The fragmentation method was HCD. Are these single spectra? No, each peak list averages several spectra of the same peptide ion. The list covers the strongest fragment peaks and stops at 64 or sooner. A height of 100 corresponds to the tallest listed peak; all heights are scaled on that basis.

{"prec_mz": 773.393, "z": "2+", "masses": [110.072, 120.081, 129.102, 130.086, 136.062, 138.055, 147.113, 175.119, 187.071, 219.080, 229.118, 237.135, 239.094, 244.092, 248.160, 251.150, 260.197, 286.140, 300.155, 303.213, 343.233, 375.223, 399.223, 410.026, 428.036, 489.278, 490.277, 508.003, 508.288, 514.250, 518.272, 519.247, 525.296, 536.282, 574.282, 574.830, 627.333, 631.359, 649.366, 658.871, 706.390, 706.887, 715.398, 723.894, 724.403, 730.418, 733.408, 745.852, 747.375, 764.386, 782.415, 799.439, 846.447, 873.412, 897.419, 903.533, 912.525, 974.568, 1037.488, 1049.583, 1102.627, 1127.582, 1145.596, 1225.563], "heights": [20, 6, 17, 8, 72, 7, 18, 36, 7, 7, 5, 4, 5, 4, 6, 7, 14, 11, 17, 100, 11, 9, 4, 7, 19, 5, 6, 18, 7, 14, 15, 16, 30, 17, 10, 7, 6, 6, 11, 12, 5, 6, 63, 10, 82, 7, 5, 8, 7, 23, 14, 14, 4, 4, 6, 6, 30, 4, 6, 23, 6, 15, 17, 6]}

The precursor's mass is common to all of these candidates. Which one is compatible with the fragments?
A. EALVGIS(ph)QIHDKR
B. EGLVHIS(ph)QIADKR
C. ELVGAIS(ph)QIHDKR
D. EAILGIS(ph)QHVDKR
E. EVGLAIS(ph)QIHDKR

Option B.

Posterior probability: 0.99
Peaks accounted for: 110.072 [immonium H]; 175.119 [y1]; 187.071 [b2]; 237.135 [int VH]; 251.150 [int HI]; 300.155 [b3]; 303.213 [y2]; 399.223 [b4]; 489.278 [y4]; 508.288 [a5]; 518.272 [b5-H2O]; 525.296 [y9-H3PO4++]; 536.282 [b5]; 574.282 [y9++]; 574.830 [y10-H3PO4++]; 631.359 [b6-H2O]; 649.366 [b6]; 724.403 [parent-H3PO4++]; 730.418 [y6]; 764.386 [parent-H2O++]; 799.439 [y7-H3PO4]; 846.447 [b8-H3PO4]; 897.419 [y7]; 912.525 [y8-H3PO4]; 1049.583 [y9-H3PO4]; 1145.596 [b11-H3PO4]; 1225.563 [b11-H2O]